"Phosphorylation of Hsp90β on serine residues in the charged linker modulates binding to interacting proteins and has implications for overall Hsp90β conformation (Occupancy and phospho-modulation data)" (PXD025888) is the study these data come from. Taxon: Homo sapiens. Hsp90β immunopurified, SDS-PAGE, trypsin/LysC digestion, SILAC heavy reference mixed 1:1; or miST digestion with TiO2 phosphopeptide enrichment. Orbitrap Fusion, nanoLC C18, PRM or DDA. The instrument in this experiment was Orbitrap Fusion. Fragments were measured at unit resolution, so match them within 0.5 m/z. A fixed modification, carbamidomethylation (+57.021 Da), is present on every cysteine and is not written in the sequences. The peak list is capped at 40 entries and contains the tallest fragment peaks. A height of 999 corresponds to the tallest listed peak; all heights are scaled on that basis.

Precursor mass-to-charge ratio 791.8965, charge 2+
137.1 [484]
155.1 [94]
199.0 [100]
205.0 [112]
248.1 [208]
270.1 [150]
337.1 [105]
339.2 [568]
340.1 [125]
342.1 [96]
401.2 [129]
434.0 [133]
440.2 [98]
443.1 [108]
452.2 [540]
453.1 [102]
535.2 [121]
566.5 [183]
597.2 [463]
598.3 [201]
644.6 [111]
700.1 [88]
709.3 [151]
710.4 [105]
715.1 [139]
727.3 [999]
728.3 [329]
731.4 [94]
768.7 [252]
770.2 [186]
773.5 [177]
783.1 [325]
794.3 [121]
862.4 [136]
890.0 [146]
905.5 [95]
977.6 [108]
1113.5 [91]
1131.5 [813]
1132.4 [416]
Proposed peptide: K[Label:13C(6)15N(2)]EADPEDGK[Label:13C(6)15N(2)]PVMDK[Label:13C(6)15N(2)] [very strong, 99%]
Theoretical neutral mass: 1581.7771 Da
Bond coverage: 7 of 13
Protein match: Calpastatin (CAST, P20810)
Protein positions: 444-457
Precursor neutral mass: 1581.778 Da
Assignments: y1 +K[Label:13C(6)15N(2)] at 155.1, y2 +D at 270.1, y3 +M at 401.2, y5 +PV at 597.2, y8 +DGK[Label:13C(6)15N(2)] at 905.5, y10 +PE at 1131.5, y10++ at 566.5, b3 +K[Label:13C(6)15N(2)]EA at 337.1, b4 +D at 452.2, y1-H2O at 137.1, y10-H2O at 1113.5, b2-H2O at 248.1, precursor-H2O++ at 783.1, b4 iso1 at 453.1, y5 iso1 at 598.3, y10 iso1 at 1132.4